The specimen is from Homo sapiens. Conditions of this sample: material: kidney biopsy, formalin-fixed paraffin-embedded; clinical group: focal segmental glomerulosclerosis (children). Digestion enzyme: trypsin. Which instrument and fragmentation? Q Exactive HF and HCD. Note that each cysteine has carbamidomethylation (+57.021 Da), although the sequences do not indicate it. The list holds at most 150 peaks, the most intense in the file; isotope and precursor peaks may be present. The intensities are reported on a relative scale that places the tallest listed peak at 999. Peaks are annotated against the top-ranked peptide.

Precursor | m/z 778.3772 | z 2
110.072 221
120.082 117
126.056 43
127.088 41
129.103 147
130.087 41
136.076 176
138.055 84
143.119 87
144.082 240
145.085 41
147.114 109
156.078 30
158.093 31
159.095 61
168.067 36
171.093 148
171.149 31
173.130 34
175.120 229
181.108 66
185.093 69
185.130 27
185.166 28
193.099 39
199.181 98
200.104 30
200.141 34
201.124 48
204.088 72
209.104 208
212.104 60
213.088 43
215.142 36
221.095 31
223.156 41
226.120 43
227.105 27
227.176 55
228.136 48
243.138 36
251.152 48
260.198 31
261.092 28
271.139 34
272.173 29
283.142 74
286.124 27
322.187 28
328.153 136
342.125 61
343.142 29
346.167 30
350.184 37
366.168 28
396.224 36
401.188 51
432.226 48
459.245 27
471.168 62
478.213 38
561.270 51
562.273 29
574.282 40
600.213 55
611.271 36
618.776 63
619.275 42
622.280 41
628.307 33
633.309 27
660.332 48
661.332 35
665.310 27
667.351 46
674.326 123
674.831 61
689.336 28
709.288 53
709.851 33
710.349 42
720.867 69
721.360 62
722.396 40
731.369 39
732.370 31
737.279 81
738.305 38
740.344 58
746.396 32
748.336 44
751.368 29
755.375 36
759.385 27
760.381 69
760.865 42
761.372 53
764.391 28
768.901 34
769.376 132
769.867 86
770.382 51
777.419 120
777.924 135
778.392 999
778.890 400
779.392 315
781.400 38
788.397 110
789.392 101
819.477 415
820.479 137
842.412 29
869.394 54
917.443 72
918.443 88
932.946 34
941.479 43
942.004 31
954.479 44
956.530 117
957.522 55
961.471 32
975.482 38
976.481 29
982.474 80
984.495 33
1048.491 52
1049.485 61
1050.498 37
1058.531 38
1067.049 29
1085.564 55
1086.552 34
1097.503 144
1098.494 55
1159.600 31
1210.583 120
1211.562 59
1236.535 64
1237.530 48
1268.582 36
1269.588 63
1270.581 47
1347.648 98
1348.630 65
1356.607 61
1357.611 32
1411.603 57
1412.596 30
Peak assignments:
175.12  y1
740.34  y6
869.39  y7
982.47  y8
1097.50  y9
1210.58  y10
1347.65  y11
674.33  y11++
709.85  y12++
209.10  b2
346.17  b3
459.25  b4
574.28  b5
158.09  y1-NH3
665.31  y11-H2O++
328.15  b3-H2O
181.11  a2
769.38  p-H2O++
769.87  p-NH3++
322.19  int AHL
110.07  imm. H
120.08  imm. F
674.83  y11++ isotope
710.35  y12++ isotope
Matches: {"HAHLDIEAFTMDR": 0.99}
Modified residues: none; Formula: C67H102N20O21S; Monoisotopic mass: 1554.7249 Da; Explained intensity: 20%; Protein match: Argininosuccinate synthase (ASS1, P00966); Protein positions: 292-304; Peptide ends: one end was not made by the enzyme